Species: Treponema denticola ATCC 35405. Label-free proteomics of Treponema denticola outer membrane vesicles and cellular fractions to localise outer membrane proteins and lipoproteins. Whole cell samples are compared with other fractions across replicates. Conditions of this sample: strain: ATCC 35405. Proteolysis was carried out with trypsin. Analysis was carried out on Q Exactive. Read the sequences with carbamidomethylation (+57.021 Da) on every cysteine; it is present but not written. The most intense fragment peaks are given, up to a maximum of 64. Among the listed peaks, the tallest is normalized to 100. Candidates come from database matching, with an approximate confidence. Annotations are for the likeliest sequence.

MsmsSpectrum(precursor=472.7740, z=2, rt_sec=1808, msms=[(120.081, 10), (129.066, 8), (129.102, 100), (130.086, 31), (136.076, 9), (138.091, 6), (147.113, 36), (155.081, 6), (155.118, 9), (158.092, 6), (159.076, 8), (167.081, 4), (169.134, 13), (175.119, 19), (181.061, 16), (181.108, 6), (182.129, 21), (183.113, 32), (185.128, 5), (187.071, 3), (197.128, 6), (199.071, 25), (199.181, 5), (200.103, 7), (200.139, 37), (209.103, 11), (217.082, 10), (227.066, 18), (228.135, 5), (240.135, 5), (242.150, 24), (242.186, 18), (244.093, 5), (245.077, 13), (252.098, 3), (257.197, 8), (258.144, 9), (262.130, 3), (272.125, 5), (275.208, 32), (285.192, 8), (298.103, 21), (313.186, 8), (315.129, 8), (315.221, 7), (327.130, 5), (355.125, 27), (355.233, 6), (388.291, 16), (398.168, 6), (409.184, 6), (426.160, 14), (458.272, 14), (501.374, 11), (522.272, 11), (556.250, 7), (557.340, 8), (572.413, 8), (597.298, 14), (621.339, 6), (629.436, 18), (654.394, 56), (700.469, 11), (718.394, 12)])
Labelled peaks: y1 +K = 147.113; y2 +K = 275.208; y3 +L = 388.291; y4 +L = 501.374; y5 +A = 572.413; y6 +G = 629.436; y6^2+ = 315.221; y7 +A = 700.469; b2 +ED = 245.077; y1-H2O = 129.102; y1-NH3 = 130.086; y2-H2O = 257.197; b2-H2O = 227.066; b3-H2O = 298.103; b4-H2O = 355.125; b5-H2O = 426.160; a2 = 217.082; int AGA = 200.103; int GAL = 242.150; int DAG = 244.093; int AGAL = 313.186; int DAGA = 315.129; int GALL = 355.233
Putative peptide: EDAGALLKK [firm]
Precursor error: -0.4 ppm
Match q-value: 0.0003
Precursor neutral mass: 943.533 Da
Residues the ladder does not order: E1-D2